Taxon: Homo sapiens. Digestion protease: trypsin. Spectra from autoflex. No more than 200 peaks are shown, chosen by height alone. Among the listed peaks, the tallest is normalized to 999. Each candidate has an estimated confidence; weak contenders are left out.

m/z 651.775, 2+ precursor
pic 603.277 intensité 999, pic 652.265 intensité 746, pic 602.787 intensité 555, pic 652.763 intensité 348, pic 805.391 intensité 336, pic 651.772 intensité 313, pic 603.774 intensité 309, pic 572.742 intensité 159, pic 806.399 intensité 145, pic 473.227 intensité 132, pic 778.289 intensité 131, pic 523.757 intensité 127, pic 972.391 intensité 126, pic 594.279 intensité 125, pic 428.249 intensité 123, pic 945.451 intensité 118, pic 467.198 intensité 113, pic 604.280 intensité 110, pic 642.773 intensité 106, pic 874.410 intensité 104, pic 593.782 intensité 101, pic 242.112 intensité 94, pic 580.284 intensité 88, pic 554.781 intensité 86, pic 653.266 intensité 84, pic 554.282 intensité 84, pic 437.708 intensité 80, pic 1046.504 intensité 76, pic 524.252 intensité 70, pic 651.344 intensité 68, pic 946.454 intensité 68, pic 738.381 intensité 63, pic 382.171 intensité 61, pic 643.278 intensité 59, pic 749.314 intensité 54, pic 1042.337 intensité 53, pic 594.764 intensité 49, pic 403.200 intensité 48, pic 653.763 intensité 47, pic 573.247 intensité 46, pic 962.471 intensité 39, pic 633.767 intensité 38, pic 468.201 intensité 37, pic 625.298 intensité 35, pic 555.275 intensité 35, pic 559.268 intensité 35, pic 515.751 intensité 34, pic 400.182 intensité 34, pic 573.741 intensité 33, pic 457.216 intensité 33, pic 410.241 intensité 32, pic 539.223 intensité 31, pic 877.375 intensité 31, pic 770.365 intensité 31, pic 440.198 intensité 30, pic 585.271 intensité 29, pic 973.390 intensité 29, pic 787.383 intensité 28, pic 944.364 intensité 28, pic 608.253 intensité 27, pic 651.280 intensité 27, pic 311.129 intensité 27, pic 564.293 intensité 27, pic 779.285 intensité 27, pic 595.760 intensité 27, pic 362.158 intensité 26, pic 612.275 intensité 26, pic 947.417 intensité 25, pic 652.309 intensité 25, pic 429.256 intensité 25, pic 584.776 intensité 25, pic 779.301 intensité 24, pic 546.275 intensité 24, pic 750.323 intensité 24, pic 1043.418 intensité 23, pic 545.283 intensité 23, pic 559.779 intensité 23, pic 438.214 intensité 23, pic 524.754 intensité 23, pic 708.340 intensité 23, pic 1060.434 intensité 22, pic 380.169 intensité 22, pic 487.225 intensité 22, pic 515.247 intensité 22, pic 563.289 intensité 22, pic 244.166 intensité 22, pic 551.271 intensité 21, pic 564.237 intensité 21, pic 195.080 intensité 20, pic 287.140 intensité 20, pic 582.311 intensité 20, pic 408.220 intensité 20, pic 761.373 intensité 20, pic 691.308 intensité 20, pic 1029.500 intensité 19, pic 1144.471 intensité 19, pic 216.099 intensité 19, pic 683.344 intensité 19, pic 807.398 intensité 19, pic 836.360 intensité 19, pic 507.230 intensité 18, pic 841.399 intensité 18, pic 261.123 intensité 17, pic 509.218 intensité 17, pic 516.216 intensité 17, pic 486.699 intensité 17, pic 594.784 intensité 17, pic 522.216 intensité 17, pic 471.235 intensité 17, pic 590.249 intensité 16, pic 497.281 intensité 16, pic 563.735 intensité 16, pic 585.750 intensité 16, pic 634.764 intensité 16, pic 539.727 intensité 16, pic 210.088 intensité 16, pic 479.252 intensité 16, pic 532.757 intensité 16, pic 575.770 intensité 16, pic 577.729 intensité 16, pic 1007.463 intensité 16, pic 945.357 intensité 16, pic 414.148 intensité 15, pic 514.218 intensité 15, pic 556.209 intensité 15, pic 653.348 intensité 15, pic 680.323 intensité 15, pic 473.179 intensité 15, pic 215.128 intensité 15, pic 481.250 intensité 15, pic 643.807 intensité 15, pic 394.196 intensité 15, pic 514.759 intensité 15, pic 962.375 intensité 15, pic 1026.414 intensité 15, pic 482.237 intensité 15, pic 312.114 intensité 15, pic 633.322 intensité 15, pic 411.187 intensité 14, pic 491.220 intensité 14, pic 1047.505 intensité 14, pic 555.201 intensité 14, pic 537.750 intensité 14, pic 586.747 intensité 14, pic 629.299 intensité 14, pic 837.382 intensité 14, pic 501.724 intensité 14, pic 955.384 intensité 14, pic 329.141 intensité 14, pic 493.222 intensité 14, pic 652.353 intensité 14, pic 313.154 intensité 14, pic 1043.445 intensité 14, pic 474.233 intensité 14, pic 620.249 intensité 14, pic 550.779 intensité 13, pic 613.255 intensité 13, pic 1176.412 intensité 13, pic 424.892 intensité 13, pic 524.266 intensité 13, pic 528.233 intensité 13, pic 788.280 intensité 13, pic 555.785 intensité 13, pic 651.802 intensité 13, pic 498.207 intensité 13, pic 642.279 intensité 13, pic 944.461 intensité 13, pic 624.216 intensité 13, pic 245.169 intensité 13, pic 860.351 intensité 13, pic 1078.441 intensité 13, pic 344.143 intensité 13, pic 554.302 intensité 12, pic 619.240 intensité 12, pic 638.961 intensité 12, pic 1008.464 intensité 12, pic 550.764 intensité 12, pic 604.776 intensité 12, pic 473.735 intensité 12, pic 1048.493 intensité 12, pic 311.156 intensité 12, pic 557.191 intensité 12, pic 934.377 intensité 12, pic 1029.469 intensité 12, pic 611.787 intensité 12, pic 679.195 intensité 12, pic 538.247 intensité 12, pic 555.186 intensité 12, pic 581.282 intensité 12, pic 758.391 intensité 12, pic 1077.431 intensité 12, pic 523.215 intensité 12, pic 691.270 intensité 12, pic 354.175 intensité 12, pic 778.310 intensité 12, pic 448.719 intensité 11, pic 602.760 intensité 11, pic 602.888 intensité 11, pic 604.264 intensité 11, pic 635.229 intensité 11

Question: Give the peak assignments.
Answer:
242.112 b3-H2O
313.154 b4-H2O
362.158 y3-H2O
380.169 y3
394.196 y7-H2O²⁺
400.182 b5-H3PO4
403.200 y7²⁺
437.708 y8-H3PO4²⁺
438.214 y8-H3PO4²⁺ 13C
467.198 y4
468.201 y4 13C
473.227 y9-H3PO4²⁺
486.699 y8²⁺
522.216 y9²⁺
523.757 y10-H3PO4²⁺
559.268 y11-H3PO4²⁺
563.289 PQLSH internal
563.735 y10-H2O²⁺
564.237 y10-H2O²⁺ 13C
572.742 y10²⁺
573.247 y10²⁺ 13C
580.284 y5
581.282 y5 13C
590.249 b11-H2O²⁺
602.787 precursor-H3PO4²⁺
608.253 y11²⁺
625.298 b7-H3PO4
642.773 precursor-H2O²⁺
643.278 precursor-H2O²⁺ 13C
651.772 precursor²⁺
691.308 y6-NH3
708.340 y6
738.381 b8-H3PO4
787.383 y7-H2O
805.391 y7
806.399 y7 13C
807.398 y7 13C2
836.360 b8
874.410 y8-H3PO4
945.451 y9-H3PO4
946.454 y9-H3PO4 13C
962.471 b10-H3PO4
972.391 y8
973.390 y8 13C
1043.418 y9
1046.504 y10-H3PO4
1047.505 y10-H3PO4 13C
1060.434 b10
1144.471 y10

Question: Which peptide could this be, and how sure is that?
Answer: SATAS[Phospho]PQLSHHS
Est. probability: 99%

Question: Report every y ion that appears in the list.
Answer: y3, y4, y5, y6, y7, y8, y9, y10 and y11.

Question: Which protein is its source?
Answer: Isoform 3 of Sorbin and SH3 domain-containing protein 1 (SORBS1, Q9BX66-3), residues 800 to 811.

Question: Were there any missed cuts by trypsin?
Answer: Zero.